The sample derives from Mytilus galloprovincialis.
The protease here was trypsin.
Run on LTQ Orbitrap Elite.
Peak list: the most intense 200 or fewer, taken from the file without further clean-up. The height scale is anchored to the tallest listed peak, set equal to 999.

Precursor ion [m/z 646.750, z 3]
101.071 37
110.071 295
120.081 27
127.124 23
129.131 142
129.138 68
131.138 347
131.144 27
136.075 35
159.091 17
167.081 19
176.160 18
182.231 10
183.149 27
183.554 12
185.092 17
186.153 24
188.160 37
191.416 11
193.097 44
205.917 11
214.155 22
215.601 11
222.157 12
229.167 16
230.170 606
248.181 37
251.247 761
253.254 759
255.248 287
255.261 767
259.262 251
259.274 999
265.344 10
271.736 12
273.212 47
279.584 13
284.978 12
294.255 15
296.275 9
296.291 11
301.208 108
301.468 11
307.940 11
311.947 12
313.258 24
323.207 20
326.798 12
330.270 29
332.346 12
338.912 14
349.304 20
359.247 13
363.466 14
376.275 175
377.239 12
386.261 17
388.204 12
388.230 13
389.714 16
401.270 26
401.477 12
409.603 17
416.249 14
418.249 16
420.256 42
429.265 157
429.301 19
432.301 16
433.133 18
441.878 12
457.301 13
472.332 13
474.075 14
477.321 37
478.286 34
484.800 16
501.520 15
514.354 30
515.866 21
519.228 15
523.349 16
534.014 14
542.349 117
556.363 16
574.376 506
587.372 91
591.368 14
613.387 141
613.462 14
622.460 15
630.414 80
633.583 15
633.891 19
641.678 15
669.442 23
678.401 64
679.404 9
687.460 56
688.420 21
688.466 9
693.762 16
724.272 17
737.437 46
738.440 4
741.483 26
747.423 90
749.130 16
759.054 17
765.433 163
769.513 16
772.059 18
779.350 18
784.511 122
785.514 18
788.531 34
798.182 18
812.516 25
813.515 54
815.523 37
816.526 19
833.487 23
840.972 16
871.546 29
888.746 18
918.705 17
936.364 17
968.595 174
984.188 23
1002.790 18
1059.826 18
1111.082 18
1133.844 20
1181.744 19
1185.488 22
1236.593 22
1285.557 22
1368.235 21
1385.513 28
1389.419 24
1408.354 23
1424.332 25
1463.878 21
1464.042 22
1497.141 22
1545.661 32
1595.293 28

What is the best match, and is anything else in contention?
[+229.1629]-AQIAK[+229.1629]PSPLPTK[+229.1629]
Conf.: 0.99

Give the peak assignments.
376.275 y1 | 477.321 y2 | 574.376 y3 | 687.460 y4 | 784.511 y5 | 871.546 y6 | 968.595 y7 | 484.800 y7(2+) | 301.208 b1 | 429.265 b2 | 542.349 b3 | 613.387 b4 | 359.247 y1-17 | 556.363 y3-18 | 669.442 y4-18 | 273.212 a1 | 401.270 a2 | 514.354 a3 | 101.071 imm Q | 230.170 tag ion | 127.124 reporter ion | 129.131 reporter ion | 129.138 reporter ion | 131.138 reporter ion | 131.144 reporter ion | 688.466 y4 iso1 | 785.514 y5 iso1

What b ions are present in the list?
b1, b2, b3 and b4.